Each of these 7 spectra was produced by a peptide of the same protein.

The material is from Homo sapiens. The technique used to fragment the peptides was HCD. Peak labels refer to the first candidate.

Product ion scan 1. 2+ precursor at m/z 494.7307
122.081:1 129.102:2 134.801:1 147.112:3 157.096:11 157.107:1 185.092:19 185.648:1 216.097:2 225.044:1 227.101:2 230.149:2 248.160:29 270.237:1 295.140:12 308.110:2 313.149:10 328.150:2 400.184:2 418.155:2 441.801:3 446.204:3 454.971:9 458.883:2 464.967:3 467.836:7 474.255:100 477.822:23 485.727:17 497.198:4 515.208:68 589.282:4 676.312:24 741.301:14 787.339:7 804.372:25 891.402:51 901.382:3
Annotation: y1 (147.112); y2 (248.160); y4 (474.255); y5 (589.282); y5^2 (295.140); y6 (676.312); y7 (804.372); y8 (891.402); y8^2 (446.204); b2 (185.092); b3 (313.149); b4 (400.184); b5 (515.208); b7 (741.301); y1-H2O (129.102); y2-H2O (230.149); y7-NH3 (787.339); b5-H2O (497.198); a2 (157.096); parent-H2O^2 (485.727); internal-SQ (216.097); internal-PE (227.101); internal-PET (328.150); internal-SQSD (418.155)
Candidate: PSQSDPETK
Conf.: near certain

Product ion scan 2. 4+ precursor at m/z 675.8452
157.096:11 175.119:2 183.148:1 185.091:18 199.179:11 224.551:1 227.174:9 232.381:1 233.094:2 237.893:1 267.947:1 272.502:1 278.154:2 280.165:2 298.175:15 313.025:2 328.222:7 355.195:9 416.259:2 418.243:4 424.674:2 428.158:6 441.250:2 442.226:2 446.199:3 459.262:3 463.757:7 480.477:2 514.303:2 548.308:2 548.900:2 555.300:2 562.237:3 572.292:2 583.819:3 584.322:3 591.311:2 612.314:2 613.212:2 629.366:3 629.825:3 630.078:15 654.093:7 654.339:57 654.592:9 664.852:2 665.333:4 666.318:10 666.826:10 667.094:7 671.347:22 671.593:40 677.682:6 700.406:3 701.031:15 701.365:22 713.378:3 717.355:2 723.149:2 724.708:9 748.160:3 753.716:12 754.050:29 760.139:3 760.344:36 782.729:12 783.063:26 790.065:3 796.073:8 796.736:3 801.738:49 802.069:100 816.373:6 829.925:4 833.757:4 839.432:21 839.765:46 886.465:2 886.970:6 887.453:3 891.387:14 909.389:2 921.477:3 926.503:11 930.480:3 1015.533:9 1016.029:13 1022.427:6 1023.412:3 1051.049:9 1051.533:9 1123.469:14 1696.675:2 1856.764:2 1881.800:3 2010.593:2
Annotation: y1 (175.119); y4 (418.243); y5 (555.300); y5^2 (278.154); y6 (612.314); y7 (713.378); y17^2 (921.477); y19^2 (1015.533); y20^2 (1051.049); y20^3 (701.031); y21^3 (724.708); y22^3 (753.716); y23^3 (782.729); y24^3 (801.738); y25^3 (839.432); y25^4 (629.825); y26^4 (654.093); b2 (185.091); b3 (298.175); b4 (355.195); b5 (442.226); b8 (671.347); b14^2 (664.852); b18^2 (886.970); b19^2 (930.480); b3-H2O (280.165); a2 (157.096); parent-NH3^4 (671.593); y20^3 iso1 (701.365); y22^3 iso1 (754.050); y23^3 iso1 (783.063); y24^3 iso1 (802.069); y25^3 iso1 (839.765); y19^2 iso1 (1016.029)
Candidate: SPLGSSAASTALERPSFLSQTGHGVSR
Conf.: near certain

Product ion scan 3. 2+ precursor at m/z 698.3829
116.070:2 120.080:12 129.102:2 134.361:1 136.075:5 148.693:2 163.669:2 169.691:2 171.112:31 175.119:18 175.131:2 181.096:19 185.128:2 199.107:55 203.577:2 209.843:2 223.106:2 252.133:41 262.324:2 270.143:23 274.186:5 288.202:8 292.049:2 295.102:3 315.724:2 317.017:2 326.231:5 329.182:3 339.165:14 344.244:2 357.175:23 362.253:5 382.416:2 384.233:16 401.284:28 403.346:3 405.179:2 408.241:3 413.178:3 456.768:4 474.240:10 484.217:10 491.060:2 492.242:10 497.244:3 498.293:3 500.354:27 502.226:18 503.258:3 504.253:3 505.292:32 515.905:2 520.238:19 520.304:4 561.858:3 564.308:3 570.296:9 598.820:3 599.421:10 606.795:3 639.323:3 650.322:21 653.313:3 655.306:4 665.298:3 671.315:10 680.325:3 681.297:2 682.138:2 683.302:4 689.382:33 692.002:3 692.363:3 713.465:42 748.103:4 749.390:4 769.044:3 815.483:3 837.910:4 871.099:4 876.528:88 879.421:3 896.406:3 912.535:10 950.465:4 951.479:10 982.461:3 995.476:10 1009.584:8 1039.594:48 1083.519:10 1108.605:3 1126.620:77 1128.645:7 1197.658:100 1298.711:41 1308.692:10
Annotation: y1 (175.119); y2 (288.202); y3 (401.284); y4 (500.354); y5 (599.421); y6 (713.465); y7 (876.528); y8 (1039.594); y8^2 (520.304); y9 (1126.620); y10 (1197.658); y11 (1298.711); b2 (199.107); b3 (270.143); b4 (357.175); b5 (520.238); b6 (683.302); b8 (896.406); b9 (995.476); y9-H2O (1108.605); b2-H2O (181.096); b3-H2O (252.133); b4-H2O (339.165); b5-H2O (502.226); b6-H2O (665.298); a2 (171.112); a4 (329.182); a5 (492.242); a6 (655.306); parent-H2O^2 (689.382); imm. Y (136.075)
Candidate: PTASYYNVVLLR
Conf.: near certain

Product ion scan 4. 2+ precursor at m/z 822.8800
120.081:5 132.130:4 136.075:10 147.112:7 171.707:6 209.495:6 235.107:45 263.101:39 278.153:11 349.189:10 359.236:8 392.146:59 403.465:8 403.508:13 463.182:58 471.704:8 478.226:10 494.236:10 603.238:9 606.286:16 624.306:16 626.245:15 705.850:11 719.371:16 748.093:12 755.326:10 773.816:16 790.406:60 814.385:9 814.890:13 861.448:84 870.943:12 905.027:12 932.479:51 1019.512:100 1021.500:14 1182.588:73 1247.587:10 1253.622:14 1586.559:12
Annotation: y1 (147.112); y2 (278.153); y3 (349.189); y4 (478.226); y5 (606.286); y6 (719.371); y7 (790.406); y8 (861.448); y9 (932.479); y10 (1019.512); y11 (1182.588); y12 (1253.622); b2 (263.101); b3 (392.146); b4 (463.182); b5 (626.245); a2 (235.107); parent-NH3^2 (814.385); imm. F (120.081); imm. Y (136.075); parent-NH3^2 iso1 (814.890)
Candidate: DFEAYSAAALQEAMK
Conf.: near certain

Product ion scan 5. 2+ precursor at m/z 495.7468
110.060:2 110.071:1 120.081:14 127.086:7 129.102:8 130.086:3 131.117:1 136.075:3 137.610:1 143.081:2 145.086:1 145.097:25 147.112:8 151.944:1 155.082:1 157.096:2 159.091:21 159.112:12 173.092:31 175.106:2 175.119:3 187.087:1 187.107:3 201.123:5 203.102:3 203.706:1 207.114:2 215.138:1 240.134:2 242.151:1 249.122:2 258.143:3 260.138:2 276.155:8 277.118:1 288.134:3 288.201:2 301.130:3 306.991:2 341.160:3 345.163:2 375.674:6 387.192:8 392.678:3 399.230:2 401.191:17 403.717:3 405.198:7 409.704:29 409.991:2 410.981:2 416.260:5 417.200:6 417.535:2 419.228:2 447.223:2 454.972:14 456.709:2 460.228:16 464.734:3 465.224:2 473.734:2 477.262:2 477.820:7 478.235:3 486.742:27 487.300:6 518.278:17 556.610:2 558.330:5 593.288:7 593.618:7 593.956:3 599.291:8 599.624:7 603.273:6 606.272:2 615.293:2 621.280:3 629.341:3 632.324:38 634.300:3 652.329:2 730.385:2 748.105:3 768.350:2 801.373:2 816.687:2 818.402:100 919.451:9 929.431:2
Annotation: y1 (147.112); y2 (276.155); y3 (405.198); y4 (518.278); y5 (632.324); y6 (818.402); y6^2 (409.704); y7 (919.451); y7^2 (460.228); b2 (173.092); y1-H2O (129.102); y1-NH3 (130.086); y2-H2O (258.143); y5-NH3 (615.293); y6-NH3 (801.373); y6-NH3^2 (401.191); b2-H2O (155.082); b3-H2O (341.160); a2 (145.097); parent-H2O^2 (486.742); internal-TW-CO (260.138); internal-TW (288.134); internal-WN (301.130); imm. W (159.091)
Candidate: ATWNLEEK
Conf.: near certain

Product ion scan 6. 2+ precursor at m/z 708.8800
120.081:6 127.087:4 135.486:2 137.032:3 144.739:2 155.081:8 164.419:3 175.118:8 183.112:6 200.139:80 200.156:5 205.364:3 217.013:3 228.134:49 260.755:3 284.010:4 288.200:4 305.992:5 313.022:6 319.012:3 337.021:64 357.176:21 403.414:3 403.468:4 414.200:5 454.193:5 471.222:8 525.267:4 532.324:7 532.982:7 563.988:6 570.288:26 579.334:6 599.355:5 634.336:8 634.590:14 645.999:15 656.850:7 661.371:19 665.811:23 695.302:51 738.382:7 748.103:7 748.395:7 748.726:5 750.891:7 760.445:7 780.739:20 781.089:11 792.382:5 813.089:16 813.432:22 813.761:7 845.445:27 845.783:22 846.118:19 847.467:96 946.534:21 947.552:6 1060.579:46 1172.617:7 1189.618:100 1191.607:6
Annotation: y1 (175.118); y2 (288.200); y4 (532.324); y5 (661.371); y6 (760.445); y7 (847.467); y8 (946.534); y9 (1060.579); y10 (1189.618); b2 (228.134); b3 (357.176); b4 (471.222); b5 (570.288); b4-NH3 (454.193); b7-H2O (738.382); a2 (200.139)
Candidate: NIENVSVEMLLR
Conf.: near certain

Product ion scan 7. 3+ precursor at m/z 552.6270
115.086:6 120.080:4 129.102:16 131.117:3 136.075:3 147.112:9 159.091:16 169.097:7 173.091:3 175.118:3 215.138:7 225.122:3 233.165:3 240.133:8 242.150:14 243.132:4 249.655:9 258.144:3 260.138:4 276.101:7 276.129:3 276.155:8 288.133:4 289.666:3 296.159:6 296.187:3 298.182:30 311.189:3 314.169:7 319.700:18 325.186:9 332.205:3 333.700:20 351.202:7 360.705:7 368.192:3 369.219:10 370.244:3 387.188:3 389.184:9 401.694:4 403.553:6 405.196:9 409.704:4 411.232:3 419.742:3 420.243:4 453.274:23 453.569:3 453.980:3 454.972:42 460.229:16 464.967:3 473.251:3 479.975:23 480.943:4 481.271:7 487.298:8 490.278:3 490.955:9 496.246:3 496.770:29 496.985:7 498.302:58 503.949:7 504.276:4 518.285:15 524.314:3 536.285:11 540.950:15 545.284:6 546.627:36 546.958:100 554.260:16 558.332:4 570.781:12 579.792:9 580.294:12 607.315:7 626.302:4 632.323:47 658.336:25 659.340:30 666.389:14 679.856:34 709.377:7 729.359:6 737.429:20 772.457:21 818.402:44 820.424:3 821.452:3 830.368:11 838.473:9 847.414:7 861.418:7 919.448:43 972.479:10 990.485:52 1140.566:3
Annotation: y1 (147.112); y2 (276.155); y3 (405.196); y4 (518.285); y5 (632.323); y6 (818.402); y6^2 (409.704); y7 (919.448); y7^2 (460.229); y8 (990.485); y10^2 (579.792); b4 (498.302); b4^2 (249.655); b5^2 (298.182); b6 (666.389); b6^2 (333.700); b7 (737.429); b7^2 (369.219); b8 (838.473); b8^2 (419.742); y1-H2O (129.102); y2-H2O (258.144); y3-H2O (387.188); y8-H2O (972.479); y10-H2O (1140.566); y10-H2O^2 (570.781); b2-NH3^2 (120.080); b4-NH3 (481.271); b5-NH3^2 (289.666); b6-NH3^2 (325.186); b7-NH3^2 (360.705); b8-NH3 (821.452); b8-NH3^2 (411.232); parent-H2O^3 (546.627); parent-NH3^3 (546.958); internal-PA (169.097); internal-AT (173.091); internal-LQ[Deamidated]-CO (215.138); internal-PAA (240.133); internal-LQ[Deamidated] (243.132); internal-TW-CO (260.138); internal-TW (288.133); imm. W (159.091); y10^2 iso1 (580.294)
Candidate: VRLQ[Deamidated]PAATWNLEEK
Conf.: near certain

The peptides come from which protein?
F-BAR domain only protein 1 (FCHO1, O14526).

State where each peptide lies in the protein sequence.
NIENVSVEMLLR (239-250), DFEAYSAAALQEAMK (267-281), SPLGSSAASTALERPSFLSQTGHGVSR (587-613), PSQSDPETK (700-708), PTASYYNVVLLR (729-740), VRLQPAATWNLEEK (801-814), ATWNLEEK (807-814).

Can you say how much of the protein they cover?
The coverage comes to 89 of 889 residues, or 10%.